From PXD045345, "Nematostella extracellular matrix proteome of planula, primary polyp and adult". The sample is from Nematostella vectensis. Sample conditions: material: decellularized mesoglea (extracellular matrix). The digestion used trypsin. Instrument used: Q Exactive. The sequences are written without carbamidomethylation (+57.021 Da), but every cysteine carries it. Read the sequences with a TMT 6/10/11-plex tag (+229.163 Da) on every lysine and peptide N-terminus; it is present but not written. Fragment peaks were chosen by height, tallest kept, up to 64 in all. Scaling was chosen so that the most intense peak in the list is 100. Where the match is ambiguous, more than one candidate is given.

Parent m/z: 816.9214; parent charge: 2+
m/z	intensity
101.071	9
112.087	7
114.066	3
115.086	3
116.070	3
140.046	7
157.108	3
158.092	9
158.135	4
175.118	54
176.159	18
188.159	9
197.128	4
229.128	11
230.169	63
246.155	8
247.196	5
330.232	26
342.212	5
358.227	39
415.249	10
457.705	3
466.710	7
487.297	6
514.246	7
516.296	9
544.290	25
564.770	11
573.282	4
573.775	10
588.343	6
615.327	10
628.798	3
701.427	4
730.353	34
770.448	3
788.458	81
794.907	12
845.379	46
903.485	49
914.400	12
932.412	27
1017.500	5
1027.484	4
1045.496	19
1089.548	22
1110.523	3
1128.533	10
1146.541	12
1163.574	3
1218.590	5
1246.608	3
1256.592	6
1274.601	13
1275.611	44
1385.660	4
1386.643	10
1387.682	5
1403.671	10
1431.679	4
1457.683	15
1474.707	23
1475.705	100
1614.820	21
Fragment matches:
m/z 101.071: imm(Q)
m/z 112.087: imm(R-NH3)
m/z 157.108: y_1-H2O
m/z 158.092: y_1-NH3
m/z 175.118: y_1
m/z 229.128: y_2-NH3
m/z 230.169: whole tag
m/z 246.155: y_2
m/z 330.232: a_1
m/z 342.212: y_3-NH3
m/z 358.227: b_1
m/z 415.249: b_2
m/z 487.297: y_4
m/z 516.296: a_3
m/z 544.290: b_3
m/z 588.343: y_5
m/z 615.327: b_4
m/z 701.427: y_6
m/z 730.353: b_5
m/z 770.448: y_7-H2O
m/z 788.458: y_7
m/z 845.379: b_6
m/z 903.485: y_8
m/z 914.400: b_7-H2O
m/z 932.412: b_7
m/z 1017.500: a_8
m/z 1027.484: b_8-H2O
m/z 1045.496: b_8
m/z 1089.548: y_10
m/z 1128.533: b_9-H2O
m/z 1146.541: b_9
m/z 1218.590: y_11
m/z 1246.608: a_10
m/z 1256.592: b_10-H2O
m/z 1274.601: b_10
m/z 1275.611: y_12
m/z 1387.682: b_11
Peptide candidates: {"QGEADDSLTQIAR": "99%"}
Chemical formula: C64[13C]4H114N19[15N]O26
Calculated monoisotopic mass: 1631.8318 Da
Precursor mass error: -2.2 ppm
Share of listed intensity explained: 70%
Cleavages seen: 12 of 12
From protein: 40S ribosomal protein S21 (NEMVEDRAFT_v1g109201, A7S8Q0)
Residues the ladder does not order: none